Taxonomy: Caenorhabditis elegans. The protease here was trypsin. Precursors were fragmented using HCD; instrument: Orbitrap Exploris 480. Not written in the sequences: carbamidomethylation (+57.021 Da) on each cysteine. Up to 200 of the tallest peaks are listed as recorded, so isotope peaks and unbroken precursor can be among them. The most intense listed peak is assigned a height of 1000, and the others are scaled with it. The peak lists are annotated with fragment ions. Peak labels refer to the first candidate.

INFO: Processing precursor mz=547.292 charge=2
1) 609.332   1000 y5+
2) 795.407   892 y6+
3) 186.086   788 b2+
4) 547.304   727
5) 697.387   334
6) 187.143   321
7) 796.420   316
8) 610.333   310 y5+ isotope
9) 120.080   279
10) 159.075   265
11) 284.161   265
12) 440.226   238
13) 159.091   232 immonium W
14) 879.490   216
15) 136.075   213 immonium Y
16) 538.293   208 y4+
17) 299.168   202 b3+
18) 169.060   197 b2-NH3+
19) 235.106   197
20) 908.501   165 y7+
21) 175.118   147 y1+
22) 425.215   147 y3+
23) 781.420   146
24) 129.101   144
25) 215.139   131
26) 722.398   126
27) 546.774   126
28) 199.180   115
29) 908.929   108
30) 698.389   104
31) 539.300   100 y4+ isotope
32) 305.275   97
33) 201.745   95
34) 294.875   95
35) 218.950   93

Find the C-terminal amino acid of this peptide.
Arginine, symbol R.

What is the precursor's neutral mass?
(m/z − 1.00728) × 2 = 1092.569 Da.

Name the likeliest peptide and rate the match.
ANLWALYSR, very strong, 99%